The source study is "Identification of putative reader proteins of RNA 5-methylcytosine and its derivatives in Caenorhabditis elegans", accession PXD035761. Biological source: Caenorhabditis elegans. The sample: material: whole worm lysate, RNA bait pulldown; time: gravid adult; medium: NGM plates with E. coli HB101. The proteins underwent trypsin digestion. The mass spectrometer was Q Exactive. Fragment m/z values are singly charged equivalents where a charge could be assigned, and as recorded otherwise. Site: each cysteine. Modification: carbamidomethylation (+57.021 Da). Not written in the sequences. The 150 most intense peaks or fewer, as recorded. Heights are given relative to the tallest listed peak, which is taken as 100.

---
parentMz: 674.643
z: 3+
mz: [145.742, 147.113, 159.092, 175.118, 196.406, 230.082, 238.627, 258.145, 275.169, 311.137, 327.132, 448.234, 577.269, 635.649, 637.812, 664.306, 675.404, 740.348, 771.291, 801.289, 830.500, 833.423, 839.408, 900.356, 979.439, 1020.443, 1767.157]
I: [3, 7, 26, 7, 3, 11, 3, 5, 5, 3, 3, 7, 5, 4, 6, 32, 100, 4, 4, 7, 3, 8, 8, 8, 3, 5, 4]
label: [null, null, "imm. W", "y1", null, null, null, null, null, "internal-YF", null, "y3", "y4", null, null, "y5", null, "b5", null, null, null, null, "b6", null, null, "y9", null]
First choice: KWDYFVYGNNASESWR
Assignment confidence: 0.90
Formula: C94H124N24O27; Calculated mass: 2020.9068 Da; Intensity explained: 34%; Cleavages seen: 7 of 15; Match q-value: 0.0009; Source protein: Cytosolic carboxypeptidase 1 (ccpp-1, O76373); Protein positions: 896-911; Organism: Caenorhabditis elegans; Precursor neutral mass: 2020.907 Da; Stretches of unproven order: K1-F5, G8-A11, S14-W15